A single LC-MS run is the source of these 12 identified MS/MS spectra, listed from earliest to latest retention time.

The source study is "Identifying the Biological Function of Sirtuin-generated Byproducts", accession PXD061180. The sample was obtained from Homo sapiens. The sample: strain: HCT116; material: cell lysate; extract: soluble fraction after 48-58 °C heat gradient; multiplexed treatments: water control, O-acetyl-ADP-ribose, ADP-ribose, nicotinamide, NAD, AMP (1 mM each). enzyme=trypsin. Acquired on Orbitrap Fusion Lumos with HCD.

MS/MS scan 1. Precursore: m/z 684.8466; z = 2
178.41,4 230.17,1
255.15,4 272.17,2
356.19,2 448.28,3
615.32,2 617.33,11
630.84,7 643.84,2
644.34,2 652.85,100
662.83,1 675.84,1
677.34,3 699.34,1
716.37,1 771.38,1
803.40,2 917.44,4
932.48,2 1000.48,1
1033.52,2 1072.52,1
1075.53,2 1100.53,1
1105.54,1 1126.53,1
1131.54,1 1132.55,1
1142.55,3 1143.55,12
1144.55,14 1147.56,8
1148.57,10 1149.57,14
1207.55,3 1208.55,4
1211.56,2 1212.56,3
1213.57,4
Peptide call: [TMTpro]-M[Oxidation]NSTGGQTPR
Estimated confidence: fairly confident, 90%
Chemical formula: C48[13C]7H94N16[15N]2O20S; Error: -0.1 ppm; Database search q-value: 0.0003; From protein: Protein IWS1 homolog (IWS1, Q96ST2)
Fragment matches: y2-NH3 (255.15); y2 (272.17); y3-NH3 (356.19); y6 (615.32); prec-CH4SO++ (652.85); prec-H2O++ (675.84); y7-NH3 (699.34); y7 (716.37); y8 (803.40); y9 (917.44); b7-CH4SO (932.48); b8-CH4SO (1033.52)

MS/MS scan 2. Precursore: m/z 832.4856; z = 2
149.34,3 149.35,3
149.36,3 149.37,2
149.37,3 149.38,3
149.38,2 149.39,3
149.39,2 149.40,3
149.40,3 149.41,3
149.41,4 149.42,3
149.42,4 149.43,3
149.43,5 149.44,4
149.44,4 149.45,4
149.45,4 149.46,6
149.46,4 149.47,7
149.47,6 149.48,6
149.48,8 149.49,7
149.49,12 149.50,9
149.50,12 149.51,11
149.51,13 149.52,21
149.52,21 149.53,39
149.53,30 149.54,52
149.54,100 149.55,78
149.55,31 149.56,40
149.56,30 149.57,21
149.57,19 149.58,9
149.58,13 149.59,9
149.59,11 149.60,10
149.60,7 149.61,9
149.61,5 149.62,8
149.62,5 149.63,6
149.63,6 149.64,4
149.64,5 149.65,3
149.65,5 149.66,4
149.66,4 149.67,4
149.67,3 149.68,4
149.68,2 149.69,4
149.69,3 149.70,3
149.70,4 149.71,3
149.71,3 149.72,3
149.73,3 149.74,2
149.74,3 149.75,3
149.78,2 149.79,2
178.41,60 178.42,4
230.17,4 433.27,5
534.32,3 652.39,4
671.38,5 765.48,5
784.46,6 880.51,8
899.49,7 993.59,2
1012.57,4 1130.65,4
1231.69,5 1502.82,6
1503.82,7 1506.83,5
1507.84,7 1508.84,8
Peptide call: [TMTpro]-QTHIDINSK[TMTpro]
Estimated confidence: fairly confident, 90%
Chemical formula: C60[13C]14H124N16[15N]4O22; Error: +1.0 ppm; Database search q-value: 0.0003; From protein: Erbin (ERBIN, Q96RT1)
Fragment matches: b1 (433.27); b2 (534.32); y3 (652.39); b3 (671.38); y4 (765.48); b4 (784.46); y5 (880.51); b5 (899.49); y6 (993.59); b6 (1012.57); y7 (1130.65); y8 (1231.69)

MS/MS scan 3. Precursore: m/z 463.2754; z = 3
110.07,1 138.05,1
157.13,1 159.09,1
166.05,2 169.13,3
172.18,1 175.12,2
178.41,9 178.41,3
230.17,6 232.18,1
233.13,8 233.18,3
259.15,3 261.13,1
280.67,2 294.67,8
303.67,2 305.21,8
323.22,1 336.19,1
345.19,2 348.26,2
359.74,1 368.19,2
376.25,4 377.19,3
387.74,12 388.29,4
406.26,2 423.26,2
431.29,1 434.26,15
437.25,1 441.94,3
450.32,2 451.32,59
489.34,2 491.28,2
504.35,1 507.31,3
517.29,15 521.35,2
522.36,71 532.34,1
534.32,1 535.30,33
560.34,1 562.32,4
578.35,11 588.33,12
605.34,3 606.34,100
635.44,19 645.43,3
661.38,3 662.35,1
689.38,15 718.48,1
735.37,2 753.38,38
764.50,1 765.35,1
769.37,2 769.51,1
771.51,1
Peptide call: [TMTpro]-ETAM[Oxidation]IAK[TMTpro]
Estimated confidence: confident, 99%
Chemical formula: C48[13C]14H108N10[15N]4O18S; Error: +0.4 ppm; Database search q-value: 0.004; From protein: Striatin (STRN, O43815)
Fragment matches: internal M[Oxidation]I-CO (233.13); internal M[Oxidation]I (261.13); cleaved tag (305.21); a1 (406.26); b1 (434.26); prec-CH4SO+++ (441.94); y1 (451.32); y2-H2O (504.35); a2 (507.31); b2-H2O (517.29); y2 (522.36); b2 (535.30); a3 (578.35); b3-H2O (588.33); b3 (606.34); y3 (635.44); b4-CH4SO (689.38); y4-CH4SO (718.48); b4-H2O (735.37); b4 (753.38)

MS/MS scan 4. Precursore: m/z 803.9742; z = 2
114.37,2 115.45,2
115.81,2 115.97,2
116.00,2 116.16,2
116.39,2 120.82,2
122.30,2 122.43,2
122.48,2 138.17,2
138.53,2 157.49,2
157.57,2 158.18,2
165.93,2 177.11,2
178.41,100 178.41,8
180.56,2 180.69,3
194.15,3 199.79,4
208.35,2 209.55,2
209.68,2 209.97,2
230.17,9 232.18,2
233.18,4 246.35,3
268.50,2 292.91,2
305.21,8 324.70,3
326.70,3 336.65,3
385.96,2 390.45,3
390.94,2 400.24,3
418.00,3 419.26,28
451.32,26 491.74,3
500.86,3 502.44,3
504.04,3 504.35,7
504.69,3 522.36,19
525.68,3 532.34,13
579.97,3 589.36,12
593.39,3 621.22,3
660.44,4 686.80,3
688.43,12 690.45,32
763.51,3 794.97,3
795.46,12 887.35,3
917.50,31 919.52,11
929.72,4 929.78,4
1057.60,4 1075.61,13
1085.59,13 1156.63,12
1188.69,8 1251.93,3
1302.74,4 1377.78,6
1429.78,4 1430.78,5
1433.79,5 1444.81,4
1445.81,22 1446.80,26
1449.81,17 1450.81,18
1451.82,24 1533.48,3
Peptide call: [TMTpro]-NIGVDNPAAK[TMTpro]
Estimated confidence: confident, 99%
Chemical formula: C58[13C]14H121N15[15N]4O21; Error: +0.2 ppm; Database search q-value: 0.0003; From protein: T-complex protein 1 subunit beta (CCT2, P78371)
Fragment matches: cleaved tag (305.21); b1 (419.26); y1 (451.32); a2 (504.35); y2 (522.36); b2 (532.34); b3 (589.36); y3 (593.39); a4 (660.44); b4 (688.43); y4 (690.45); prec-H2O++ (794.97); prec-NH3++ (795.46); b6 (917.50); y6 (919.52); y8-H2O (1057.60); y8 (1075.61); b8 (1085.59); b9 (1156.63); y9 (1188.69)

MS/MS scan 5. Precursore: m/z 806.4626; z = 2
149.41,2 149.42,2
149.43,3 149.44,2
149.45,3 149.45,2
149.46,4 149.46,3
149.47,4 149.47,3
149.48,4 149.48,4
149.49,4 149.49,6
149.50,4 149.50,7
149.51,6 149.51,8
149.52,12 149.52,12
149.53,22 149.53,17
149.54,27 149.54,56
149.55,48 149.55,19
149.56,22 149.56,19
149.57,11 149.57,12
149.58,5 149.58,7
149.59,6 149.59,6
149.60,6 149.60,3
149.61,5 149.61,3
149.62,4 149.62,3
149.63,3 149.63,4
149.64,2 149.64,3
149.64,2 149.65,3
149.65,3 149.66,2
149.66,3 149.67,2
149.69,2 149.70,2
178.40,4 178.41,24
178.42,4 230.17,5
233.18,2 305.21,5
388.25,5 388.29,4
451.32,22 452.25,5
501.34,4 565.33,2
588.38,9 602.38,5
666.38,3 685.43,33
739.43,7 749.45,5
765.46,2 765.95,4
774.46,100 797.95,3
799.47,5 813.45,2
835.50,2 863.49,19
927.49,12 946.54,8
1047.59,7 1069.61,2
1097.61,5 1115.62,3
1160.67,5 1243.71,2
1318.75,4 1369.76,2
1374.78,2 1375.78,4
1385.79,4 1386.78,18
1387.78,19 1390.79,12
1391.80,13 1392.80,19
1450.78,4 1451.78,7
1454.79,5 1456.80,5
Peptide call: [TMTpro]-M[Oxidation]LTFNPHK[TMTpro]
Estimated confidence: fairly confident, 90%
Chemical formula: C61[13C]14H120N14[15N]4O18S; Error: +0.4 ppm; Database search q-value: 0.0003
Fragment matches: cleaved tag (305.21); y1 (451.32); b1 (452.25); b2-CH4SO (501.34); b2 (565.33); y2 (588.38); b3-CH4SO (602.38); b3 (666.38); y3 (685.43); b4-CH4SO (749.45); prec-CH4SO++ (774.46); prec-NH3++ (797.95); y4 (799.47); b4 (813.45); b5-CH4SO (863.49); b5 (927.49); y5 (946.54); y6 (1047.59); b7-CH4SO (1097.61); y7 (1160.67)

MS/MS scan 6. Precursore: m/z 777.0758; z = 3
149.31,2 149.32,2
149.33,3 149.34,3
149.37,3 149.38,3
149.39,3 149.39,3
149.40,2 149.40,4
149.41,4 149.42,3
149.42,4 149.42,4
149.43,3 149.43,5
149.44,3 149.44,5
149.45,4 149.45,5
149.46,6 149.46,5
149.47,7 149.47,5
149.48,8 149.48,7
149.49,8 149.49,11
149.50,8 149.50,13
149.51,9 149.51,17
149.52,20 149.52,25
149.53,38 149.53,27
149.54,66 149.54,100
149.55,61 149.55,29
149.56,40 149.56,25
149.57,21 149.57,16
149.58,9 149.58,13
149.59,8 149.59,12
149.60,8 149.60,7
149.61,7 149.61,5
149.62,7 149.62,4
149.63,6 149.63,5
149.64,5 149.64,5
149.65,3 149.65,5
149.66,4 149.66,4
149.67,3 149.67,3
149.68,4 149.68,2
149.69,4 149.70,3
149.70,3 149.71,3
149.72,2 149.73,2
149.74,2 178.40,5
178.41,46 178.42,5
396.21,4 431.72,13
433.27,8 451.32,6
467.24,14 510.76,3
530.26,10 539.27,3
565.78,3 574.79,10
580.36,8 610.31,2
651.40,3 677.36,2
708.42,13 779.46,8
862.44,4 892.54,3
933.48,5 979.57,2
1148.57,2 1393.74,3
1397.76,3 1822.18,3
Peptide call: [TMTpro]-QPM[Oxidation]NAASGAAMSLAGAEK[TMTpro]
Estimated confidence: fairly confident, 90%
Chemical formula: C85[13C]14H167N23[15N]4O32S2; Error: -0.3 ppm; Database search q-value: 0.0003; From protein: Amino acid transporter heavy chain SLC3A2 (SLC3A2, P08195)
Fragment matches: b1 (433.27); y1 (451.32); y2 (580.36); y3 (651.40); b3 (677.36); y4 (708.42); y5 (779.46); b5 (862.44); y6 (892.54); b6 (933.48); y7 (979.57); b9 (1148.57)

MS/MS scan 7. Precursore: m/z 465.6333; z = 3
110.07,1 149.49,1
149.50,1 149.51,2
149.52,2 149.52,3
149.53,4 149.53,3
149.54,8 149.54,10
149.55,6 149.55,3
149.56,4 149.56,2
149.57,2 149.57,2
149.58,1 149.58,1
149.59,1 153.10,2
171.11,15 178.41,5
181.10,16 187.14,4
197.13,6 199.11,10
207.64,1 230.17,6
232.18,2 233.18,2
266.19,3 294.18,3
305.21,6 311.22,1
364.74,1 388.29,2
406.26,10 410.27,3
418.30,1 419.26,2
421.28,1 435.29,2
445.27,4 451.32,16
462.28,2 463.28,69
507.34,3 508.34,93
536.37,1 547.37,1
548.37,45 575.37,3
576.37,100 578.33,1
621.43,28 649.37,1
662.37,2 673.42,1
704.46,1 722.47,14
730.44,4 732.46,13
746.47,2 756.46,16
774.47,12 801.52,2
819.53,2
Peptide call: [TMTpro]-TGIPTLGK[TMTpro]
Estimated confidence: confident, 99%
Chemical formula: C51[13C]14H113N11[15N]4O17; Error: -0.7 ppm; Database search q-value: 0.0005; From protein: Bifunctional methylenetetrahydrofolate dehydrogenase/cyclohydrolase, mitochondrial (MTHFD2, P13995)
Fragment matches: internal GI (171.11); internal PT-H2O (181.10); internal PT (199.11); cleaved tag (305.21); y3++ (311.22); b1 (406.26); y5++ (410.27); a2 (435.29); b2-H2O (445.27); y1 (451.32); b2 (463.28); y2 (508.34); a3 (548.37); b3 (576.37); y3 (621.43); b4 (673.42); y4-H2O (704.46); y4 (722.47); a5 (746.47); b5-H2O (756.46); b5 (774.47); y5-H2O (801.52); y5 (819.53)

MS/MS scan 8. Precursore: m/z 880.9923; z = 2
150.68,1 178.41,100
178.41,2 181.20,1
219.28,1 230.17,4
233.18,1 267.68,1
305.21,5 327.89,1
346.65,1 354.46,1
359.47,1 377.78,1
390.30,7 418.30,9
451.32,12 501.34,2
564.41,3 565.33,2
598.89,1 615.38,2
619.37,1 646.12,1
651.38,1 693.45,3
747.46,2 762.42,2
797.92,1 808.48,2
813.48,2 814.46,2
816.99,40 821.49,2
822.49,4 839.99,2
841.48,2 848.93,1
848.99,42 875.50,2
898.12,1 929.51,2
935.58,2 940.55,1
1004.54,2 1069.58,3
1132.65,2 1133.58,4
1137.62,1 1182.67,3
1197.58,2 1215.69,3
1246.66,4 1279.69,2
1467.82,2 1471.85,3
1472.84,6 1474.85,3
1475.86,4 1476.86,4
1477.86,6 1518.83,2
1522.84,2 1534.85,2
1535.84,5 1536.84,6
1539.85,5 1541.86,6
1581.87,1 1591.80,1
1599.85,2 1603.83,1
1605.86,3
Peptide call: [TMTpro]-IM[Oxidation]NM[Oxidation]IEEIK[TMTpro]
Estimated confidence: fairly confident, 90%
Chemical formula: C64[13C]14H135N13[15N]4O23S2; Error: -0.5 ppm; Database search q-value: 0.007; From protein: BAR/IMD domain-containing adapter protein 2-like 1 (BAIAP2L1, Q9UHR4)
Fragment matches: cleaved tag (305.21); a1 (390.30); b1 (418.30); y1 (451.32); b2-CH4SO (501.34); y2 (564.41); b2 (565.33); b3-CH4SO (615.38); a3 (651.38); y3 (693.45); b4-CH4SO (762.42); y4 (822.49); prec-CH4SO++ (848.99); b5-CH4SO (875.50); y5 (935.58); b6-CH4SO (1004.54); y7-CH4SO (1132.65); b7-CH4SO (1133.58); b7 (1197.58); b8-CH4SO (1246.66); y8-CH4SO (1279.69)

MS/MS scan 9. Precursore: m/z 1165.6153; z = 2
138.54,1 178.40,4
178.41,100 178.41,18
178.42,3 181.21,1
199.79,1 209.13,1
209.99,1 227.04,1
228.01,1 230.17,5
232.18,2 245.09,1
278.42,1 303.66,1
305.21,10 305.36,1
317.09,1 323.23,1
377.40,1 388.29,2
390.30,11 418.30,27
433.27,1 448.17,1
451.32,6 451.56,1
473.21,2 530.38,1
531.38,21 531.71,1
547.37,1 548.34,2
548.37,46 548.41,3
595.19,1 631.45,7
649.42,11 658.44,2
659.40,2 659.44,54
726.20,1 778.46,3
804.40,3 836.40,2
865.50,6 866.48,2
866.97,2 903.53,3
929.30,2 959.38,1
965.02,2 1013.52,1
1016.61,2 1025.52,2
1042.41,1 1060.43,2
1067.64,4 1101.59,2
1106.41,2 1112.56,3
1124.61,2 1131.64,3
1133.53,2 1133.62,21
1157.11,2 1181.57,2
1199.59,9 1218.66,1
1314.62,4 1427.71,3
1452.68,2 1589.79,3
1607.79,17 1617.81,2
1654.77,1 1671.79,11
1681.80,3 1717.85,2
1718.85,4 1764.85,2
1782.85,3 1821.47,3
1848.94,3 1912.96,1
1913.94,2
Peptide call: [TMTpro]-ILQPM[Oxidation]LDSSC[Carbamidomethyl]SETPK[TMTpro]
Estimated confidence: confident, 99%
Chemical formula: C87[13C]14H170N20[15N]4O33S2; Error: +0.2 ppm; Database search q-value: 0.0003; From protein: Homeobox protein PKNOX1 (PKNOX1, P55347)
Fragment matches: internal PM[Oxidation] (245.09); cleaved tag (305.21); a1 (390.30); b1 (418.30); y1 (451.32); internal PM[Oxidation]LD (473.21); b2 (531.38); y2 (548.37); a3 (631.45); y3 (649.42); b3 (659.44); y4 (778.46); y12-CH4SO++ (804.40); y12++ (836.40); y5 (865.50); b5 (903.53); b6 (1016.61); y6 (1025.52); b7-CH4SO (1067.64); y7 (1112.56); b7 (1131.64); prec-CH4SO++ (1133.62); y8-H2O (1181.57); y8 (1199.59); b8 (1218.66); y9 (1314.62); y10 (1427.71); y12-CH4SO (1607.79); b12-CH4SO (1617.81); y12-NH3 (1654.77); y12 (1671.79); b12 (1681.80); b13-H2O (1764.85); b13 (1782.85); y14-CH4SO (1848.94)

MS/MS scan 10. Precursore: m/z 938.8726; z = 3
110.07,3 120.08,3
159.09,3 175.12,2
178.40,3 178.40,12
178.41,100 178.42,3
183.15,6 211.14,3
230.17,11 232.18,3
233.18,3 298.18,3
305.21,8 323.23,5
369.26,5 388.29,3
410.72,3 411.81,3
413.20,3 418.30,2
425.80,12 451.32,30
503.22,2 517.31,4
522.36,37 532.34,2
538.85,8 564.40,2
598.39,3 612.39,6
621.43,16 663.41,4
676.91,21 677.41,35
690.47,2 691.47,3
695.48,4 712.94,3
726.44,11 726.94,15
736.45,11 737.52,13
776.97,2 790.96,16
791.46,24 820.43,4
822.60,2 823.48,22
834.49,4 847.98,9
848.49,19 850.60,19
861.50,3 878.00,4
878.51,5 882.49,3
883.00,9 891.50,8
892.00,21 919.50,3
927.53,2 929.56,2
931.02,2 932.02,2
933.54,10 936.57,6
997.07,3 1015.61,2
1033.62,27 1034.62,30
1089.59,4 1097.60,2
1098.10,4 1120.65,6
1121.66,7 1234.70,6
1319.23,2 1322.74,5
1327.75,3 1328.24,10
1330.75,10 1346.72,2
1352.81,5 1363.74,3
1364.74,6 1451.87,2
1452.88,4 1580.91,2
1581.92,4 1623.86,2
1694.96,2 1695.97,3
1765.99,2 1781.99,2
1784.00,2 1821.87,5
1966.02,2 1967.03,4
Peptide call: [TMTpro]-K[TMTpro]IPEFEVENSPLSDVAK[TMTpro]
Estimated confidence: confident, 99%
Chemical formula: C109[13C]21H211N23[15N]6O38; Error: -1.3 ppm; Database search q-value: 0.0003; From protein: HAUS augmin-like complex subunit 6 (HAUS6, Q7Z4H7)
Fragment matches: Imm-F (120.08); internal IP-CO (183.15); internal IP (211.14); internal SPL (298.18); cleaved tag (305.21); b1++ (369.26); internal PLSD (413.20); b2++ (425.80); y1 (451.32); internal PEFE (503.22); y7++ (517.31); y2 (522.36); b4++ (538.85); b5++ (612.39); y3 (621.43); b6++ (676.91); b7++ (726.44); b7++ M+1 (726.94); y4 (736.45); b1 (737.52); b8++ (790.96); b8++ M+1 (791.46); a2 (822.60); y5 (823.48); b9++ (847.98); b2 (850.60); b10-H2O++ (882.49); b10++ (891.50); b11-H2O++ (931.02); y6 (936.57); y7-H2O (1015.61); y7 (1033.62); y7 M+1 (1034.62); b14++ (1097.60); b14++ M+1 (1098.10); y8 (1120.65); y8 M+1 (1121.66); y9 (1234.70); y10-NH3 (1346.72); b6 (1352.81); y10 (1363.74); b7 (1451.87); b7 M+1 (1452.88); b8 (1580.91); b8 M+1 (1581.92); b9 (1694.96); b9 M+1 (1695.97); b10 (1781.99)

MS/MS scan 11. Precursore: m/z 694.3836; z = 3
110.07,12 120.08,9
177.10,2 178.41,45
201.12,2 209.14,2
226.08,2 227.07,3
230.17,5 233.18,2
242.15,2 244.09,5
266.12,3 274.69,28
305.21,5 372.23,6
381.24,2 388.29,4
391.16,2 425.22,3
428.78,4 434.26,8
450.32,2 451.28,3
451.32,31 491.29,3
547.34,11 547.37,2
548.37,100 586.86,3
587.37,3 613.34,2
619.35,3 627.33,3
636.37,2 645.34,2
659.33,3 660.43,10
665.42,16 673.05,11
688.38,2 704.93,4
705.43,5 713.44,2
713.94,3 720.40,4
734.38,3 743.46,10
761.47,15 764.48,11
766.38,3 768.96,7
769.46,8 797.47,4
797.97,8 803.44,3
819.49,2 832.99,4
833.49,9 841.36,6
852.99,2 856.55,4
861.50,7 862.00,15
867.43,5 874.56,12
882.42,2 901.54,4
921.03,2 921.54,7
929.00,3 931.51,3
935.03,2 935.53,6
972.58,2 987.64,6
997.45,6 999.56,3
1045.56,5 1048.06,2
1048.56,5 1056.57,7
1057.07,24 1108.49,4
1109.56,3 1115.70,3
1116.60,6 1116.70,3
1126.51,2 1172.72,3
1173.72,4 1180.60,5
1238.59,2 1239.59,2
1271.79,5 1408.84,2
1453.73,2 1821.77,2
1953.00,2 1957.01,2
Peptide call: [TMTpro]-WQTM[Oxidation]IEAHVDVK[TMTpro]
Estimated confidence: confident, 99%
Chemical formula: C81[13C]14H151N19[15N]4O26S; Error: +0.8 ppm; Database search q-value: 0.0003; From protein: Small ribosomal subunit protein eS1 (RPS3A, P61247)
Fragment matches: Imm-H (110.07); cleaved tag (305.21); y5++ (451.28); y1 (451.32); b1 (491.29); b2 (619.35); b8++ (659.33); y3 (665.42); prec-CH4SO+++ (673.05); prec-H2O+++ (688.38); b3 (720.40); y4 (764.48); b10++ (766.38); b4-CH4SO (803.44); b4 (867.43); y5 (901.54); y6 (972.58); b6-CH4SO (1045.56); b6 (1109.56); b7-CH4SO (1116.60); b7 (1180.60)

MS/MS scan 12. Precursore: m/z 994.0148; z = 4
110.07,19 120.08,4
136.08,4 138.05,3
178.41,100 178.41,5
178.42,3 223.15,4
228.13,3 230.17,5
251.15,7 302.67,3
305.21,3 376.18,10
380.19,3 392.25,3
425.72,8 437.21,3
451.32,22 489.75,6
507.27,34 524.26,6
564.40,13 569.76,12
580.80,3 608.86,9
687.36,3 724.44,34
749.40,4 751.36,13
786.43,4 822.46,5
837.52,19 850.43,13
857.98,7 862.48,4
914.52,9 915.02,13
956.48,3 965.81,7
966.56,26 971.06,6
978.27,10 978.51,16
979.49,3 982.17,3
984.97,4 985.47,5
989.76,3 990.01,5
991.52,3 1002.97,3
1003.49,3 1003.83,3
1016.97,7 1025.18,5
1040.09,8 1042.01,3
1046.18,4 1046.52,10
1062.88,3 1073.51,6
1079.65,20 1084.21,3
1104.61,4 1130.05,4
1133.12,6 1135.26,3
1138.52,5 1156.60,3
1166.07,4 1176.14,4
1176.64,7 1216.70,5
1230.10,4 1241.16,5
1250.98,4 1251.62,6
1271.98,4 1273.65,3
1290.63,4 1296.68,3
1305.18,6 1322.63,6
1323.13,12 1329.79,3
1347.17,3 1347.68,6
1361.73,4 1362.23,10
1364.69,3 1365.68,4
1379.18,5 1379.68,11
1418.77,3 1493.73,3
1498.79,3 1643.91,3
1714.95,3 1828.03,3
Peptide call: [TMTpro]-SDPM[Oxidation]VQC[Carbamidomethyl]IIEESGEHIIAGAGELHLEIC[Carbamidomethyl]LK[TMTpro]
Estimated confidence: confident, 99%
Chemical formula: C159[13C]14H284N40[15N]4O55S3; Error: +0.2 ppm; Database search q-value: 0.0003; From protein: Elongation factor 2 (EEF2, P13639)
Fragment matches: Imm-H (110.07); internal HI-CO (223.15); internal VQ (228.13); internal HI (251.15); cleaved tag (305.21); internal EHI (380.19); b1 (392.25); internal GEHI (437.21); y1 (451.32); b2 (507.27); y2 (564.40); y7++ (608.86); b4-CH4SO (687.36); y3 (724.44); b4 (751.36); b5-CH4SO (786.43); y12++ (822.46); y4 (837.52); b5 (850.43); y13++ (857.98); y14++ (914.52); y14++ M+1 (915.02); y5 (966.56); y15++ (971.06); prec-NH3++++ (989.76); prec-NH3++++ M+1 (990.01); b15++ (1016.97); b26+++ (1046.18); b26+++ M+1 (1046.52); b16++ (1073.51); y6 (1079.65); b17++ (1130.05); b7 (1138.52); y19++ (1176.14); y19++ M+1 (1176.64); y7 (1216.70); y21++ (1305.18); b22++ (1322.63); b22++ M+1 (1323.13); y8 (1329.79); y22++ (1361.73); y22++ M+1 (1362.23); b9 (1364.69); b9 M+1 (1365.68); b23++ (1379.18); b23++ M+1 (1379.68); b10 (1493.73); y12 (1643.91); y13 (1714.95); y14 (1828.03)